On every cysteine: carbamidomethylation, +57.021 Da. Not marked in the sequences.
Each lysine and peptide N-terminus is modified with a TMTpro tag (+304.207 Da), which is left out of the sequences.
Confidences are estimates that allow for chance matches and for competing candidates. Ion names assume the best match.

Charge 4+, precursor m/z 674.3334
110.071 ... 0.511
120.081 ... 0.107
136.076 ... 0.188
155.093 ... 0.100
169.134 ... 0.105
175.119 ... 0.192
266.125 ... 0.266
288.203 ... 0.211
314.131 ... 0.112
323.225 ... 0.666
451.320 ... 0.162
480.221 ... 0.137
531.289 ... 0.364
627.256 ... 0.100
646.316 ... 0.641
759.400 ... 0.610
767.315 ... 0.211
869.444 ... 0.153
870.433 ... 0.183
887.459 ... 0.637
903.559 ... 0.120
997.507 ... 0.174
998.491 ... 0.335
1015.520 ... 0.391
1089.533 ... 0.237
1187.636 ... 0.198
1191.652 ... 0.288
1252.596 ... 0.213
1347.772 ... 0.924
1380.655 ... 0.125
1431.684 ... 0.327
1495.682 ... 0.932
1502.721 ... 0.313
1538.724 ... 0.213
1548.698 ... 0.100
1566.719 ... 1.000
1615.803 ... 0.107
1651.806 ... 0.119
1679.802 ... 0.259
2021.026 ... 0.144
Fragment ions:
110.071  imm H
136.076  imm Y
175.119  y1
288.203  y2
531.289  y4
646.316  y5
759.400  y6
869.444  y7-H2O
870.433  y7-NH3
887.459  y7
997.507  y8-H2O
998.491  y8-NH3
1015.520  y8
1089.533  b7
1252.596  b8
1380.655  b9
1431.684  b10-CH4SO
1495.682  b10
1502.721  b11-CH4SO
1538.724  a11
1548.698  b11-H2O
1566.719  b11
1615.803  b12-CH4SO
1651.806  a12
1679.802  b12
Assignment: HQVDM[+15.9949]ASYQDAIQQLDNELR, probability 0.99
Elemental formula: C107[13C]7H181N31[15N]2O40S; Theoretical neutral mass: 2693.3040 Da; Intensity explained: 70%; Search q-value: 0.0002; Source protein: Neurofilament heavy polypeptide (Nefh, P16884); Protein positions: 349-368; Protein's organism: Rattus norvegicus

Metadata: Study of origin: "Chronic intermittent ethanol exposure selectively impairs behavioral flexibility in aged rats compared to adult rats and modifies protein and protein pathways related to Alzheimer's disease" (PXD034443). Species of origin: Rattus norvegicus. Conditions of this sample: material: hippocampus; time: young adult (8 weeks old at start); tmt mix: ethanol gavage and water gavage rats; fraction: 12. Proteolysis was carried out with trypsin. For these measurements the instrument was Q Exactive HF.